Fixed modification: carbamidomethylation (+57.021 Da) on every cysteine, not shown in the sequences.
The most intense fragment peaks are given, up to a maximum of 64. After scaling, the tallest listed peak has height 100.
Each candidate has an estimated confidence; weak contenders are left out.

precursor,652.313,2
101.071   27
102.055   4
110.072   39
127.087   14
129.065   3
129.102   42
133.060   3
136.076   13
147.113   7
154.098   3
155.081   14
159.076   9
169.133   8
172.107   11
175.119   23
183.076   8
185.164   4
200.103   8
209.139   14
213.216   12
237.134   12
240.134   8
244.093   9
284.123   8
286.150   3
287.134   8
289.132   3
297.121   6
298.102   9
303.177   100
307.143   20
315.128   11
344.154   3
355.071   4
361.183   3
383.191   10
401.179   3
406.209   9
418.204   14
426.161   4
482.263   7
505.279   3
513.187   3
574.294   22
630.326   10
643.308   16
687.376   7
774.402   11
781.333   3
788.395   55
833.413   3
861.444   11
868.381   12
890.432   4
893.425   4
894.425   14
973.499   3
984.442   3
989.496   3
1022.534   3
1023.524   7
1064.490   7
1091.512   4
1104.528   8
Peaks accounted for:
175.119	y1 +R
303.177	y2 +Q
418.204	y3 +N[Deamidated]
574.294	y5 +GV
687.376	y6 +I
861.444	y8 +SS
989.496	y9 +Q
1104.528	y10 +D
200.103	b2 +QA
315.128	b3 +D
286.150	y2-17
401.179	y3-17
183.076	b2-17
297.121	b3-18
298.102	b3-17
426.161	b4-17
101.071	a1
172.107	a2
287.134	a3
643.308	p-18(2+)
244.093	internal-DQ
Match: QADQSSIGVN[Deamidated]QR (confidence 98%)
Elemental formula: C51H86N18O22
Calculated mass: 1302.6164 Da
Intensity explained: 42%
Bonds covered: 8 of 11
Precursor neutral mass: 1302.611 Da

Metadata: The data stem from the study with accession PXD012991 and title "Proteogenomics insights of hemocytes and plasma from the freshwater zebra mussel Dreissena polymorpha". Taxonomy: Dreissena polymorpha. The protease here was trypsin. What were the spectra measured on? Q Exactive.